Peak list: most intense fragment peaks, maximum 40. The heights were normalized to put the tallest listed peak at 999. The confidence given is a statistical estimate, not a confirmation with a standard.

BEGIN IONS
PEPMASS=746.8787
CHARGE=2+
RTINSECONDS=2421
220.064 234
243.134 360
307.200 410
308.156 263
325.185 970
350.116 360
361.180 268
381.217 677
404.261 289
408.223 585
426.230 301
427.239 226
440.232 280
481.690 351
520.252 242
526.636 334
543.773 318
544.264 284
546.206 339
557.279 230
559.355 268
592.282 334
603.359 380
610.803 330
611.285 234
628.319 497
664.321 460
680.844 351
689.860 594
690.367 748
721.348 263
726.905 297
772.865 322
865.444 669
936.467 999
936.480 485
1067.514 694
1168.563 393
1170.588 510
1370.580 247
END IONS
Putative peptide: NPLTMAYDVEAIR (90%)
Explained intensity: 43%
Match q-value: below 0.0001
Protein match: Cysteine desulfurase (BruAb1_0943, Q57DH7)
Position in protein: 5-17
Neutral mass: 1491.743 Da
Assignments: b3-NH3 (308.156) | b3 (325.185) | b4-H2O (408.223) | b4 (426.230) | b5 (557.279) | b6-NH3 (611.285) | b6 (628.319) | y12-H2O²⁺ (680.844) | y12²⁺ (689.860) | y12²⁺ iso1 (690.367) | y7 (865.444) | y8 (936.480) | y9 (1067.514) | y10 (1168.563)

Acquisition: Source species: Brucella abortus. The sample: material: cell lysate; extract: Strep-tag affinity pull-down of MpcA (MagStrep XT beads). The protease used was trypsin. These spectra were measured on timsTOF Pro.